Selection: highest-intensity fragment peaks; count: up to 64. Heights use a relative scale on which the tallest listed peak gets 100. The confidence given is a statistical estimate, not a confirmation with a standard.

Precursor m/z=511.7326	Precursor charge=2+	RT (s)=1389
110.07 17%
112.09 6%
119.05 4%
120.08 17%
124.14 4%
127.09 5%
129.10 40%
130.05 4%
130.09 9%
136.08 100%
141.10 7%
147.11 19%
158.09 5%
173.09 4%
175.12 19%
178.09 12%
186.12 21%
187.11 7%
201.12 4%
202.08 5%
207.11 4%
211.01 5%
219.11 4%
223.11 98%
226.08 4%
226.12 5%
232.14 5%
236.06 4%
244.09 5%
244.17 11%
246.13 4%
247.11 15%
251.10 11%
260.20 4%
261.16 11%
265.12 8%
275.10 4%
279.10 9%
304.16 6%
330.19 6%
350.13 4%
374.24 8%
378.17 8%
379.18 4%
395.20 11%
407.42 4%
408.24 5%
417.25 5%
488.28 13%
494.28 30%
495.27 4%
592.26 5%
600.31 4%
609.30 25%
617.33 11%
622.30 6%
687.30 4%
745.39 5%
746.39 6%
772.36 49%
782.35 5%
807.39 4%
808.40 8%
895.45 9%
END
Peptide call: SYYDVYGR (99%)
Modifications: none | Formula: C47H63N11O15 | Error: +0.1 ppm | Intensity explained: 49% | Bonds covered: 6 of 7
Peaks accounted for: {"y(1) +R": 175.12, "y(2) +G": 232.14, "y(3) +Y": 395.20, "y(4) +V": 494.28, "y(5) +D": 609.30, "y(6) +Y": 772.36, "b(2) +SY": 251.10, "y(1)-NH3": 158.09, "y(3)-NH3": 378.17, "a(2)": 223.11, "YD internal": 279.10, "imm. R-NH3": 112.09, "imm. Y": 136.08}

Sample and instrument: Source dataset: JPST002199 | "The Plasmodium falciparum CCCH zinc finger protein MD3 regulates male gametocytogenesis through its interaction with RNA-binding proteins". Recorded for this sample: organism: Plasmodium falciparum. The protease here was trypsin. Acquired with HCD fragmentation.